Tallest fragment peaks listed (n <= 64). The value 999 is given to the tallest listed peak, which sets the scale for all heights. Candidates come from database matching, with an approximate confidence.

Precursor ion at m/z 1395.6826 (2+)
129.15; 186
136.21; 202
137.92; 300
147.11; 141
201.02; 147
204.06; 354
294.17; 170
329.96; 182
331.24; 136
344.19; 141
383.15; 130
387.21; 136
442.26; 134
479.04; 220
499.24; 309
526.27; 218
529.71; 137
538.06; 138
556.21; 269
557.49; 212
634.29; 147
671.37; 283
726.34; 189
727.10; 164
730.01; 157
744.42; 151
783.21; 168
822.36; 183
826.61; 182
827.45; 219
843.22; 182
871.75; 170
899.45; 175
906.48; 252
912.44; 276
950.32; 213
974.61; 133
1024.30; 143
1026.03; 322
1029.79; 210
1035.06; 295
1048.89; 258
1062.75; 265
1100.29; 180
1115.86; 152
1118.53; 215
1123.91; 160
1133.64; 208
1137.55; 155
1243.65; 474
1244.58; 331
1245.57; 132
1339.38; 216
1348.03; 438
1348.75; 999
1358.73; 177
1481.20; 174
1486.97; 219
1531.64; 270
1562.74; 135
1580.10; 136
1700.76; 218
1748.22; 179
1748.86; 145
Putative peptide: DLTQNTAVSINFKDPQFAEDYVFK
Probability correct: 99%
Mods: none
Chemical formula: C127H188N30O41
Monoisotopic mass: 2789.3548 Da
Mass error: -1.5 ppm
Share of listed intensity explained: 29%
Bonds covered: 10 of 23
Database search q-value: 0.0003
From protein: 5'-3' exoribonuclease 2 (Xrn2, Q9DBR1)
Organism: Mus musculus
Marked peaks: y1-H2O at 129.15, Imm-Y at 136.21, y1 at 147.11, a2 at 201.02, y2 at 294.17, b3 at 329.96, y4 at 556.21, y5 at 671.37, b7-H2O at 726.34, b7 at 744.42, b8-NH3 at 826.61, b8 at 843.22, b9-H2O at 912.44, y16++ at 974.61, y17++ at 1024.30, y10 at 1243.65, y10 isotope at 1244.58, y11 at 1358.73, y12 at 1486.97

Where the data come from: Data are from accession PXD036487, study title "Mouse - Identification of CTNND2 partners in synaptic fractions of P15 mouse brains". Species of origin: Mus musculus. Brain subcellular fractionation gave CHAPS-solubilised synaptic membranes; co-IP used anti-CTNND2 or IgG cross-linked to protein G magnetic beads; on-bead trypsin/LysC digestion; C18 StageTip desalting; LC-MS/MS on an Orbitrap Fusion. Conditions of this sample: strain: Swiss; material: brain synaptic membrane fraction; time: postnatal day 15. Proteolysis was carried out with trypsin. Instrument used: Orbitrap Fusion. Fragmentation used: HCD. Fragments were measured at unit resolution, so match them within 0.5 m/z.